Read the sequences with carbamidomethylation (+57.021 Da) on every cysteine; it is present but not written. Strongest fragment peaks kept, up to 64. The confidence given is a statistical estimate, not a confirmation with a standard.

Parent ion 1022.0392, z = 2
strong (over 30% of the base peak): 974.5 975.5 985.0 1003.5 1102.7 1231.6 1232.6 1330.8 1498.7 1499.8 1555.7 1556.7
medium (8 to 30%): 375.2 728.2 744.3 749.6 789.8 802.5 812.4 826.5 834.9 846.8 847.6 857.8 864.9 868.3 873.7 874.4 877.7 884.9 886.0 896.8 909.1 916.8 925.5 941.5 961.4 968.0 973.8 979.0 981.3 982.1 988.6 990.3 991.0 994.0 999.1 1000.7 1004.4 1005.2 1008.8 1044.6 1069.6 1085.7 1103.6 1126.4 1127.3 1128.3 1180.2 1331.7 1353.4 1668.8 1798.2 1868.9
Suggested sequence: LNM(+15.99)IGPAVEQPQYNLLAR, 0.99
PTMs: oxidation on M3 | Formula: C90H147N25O27S | Share of listed intensity explained: 51% | Bond coverage: 8 of 17 | Stretches of unproven order: L1-M3, P6-A7, P11-A17
Matched peaks: {"375.2": "b(3)+", "812.4": "b(8)+", "834.9": "y(15)++", "941.5": "b(9)+", "974.5": "y(8)+", "975.5": "y(8)+ isotope", "1069.6": "b(10)+", "1102.7": "y(9)+", "1103.6": "y(9)+ isotope", "1231.6": "y(10)+", "1232.6": "y(10)+ isotope", "1330.8": "y(11)+", "1331.7": "y(11)+ isotope", "1498.7": "y(13)+", "1499.8": "y(13)+ isotope", "1555.7": "y(14)+", "1556.7": "y(14)+ isotope", "1668.8": "y(15)+", "1868.9": "b(17)+"}

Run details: Source species: Ceratopteris richardii. For digestion, trypsin was used. Spectra from Orbitrap Fusion. Low-resolution MS/MS; allow 0.5 m/z on fragment masses.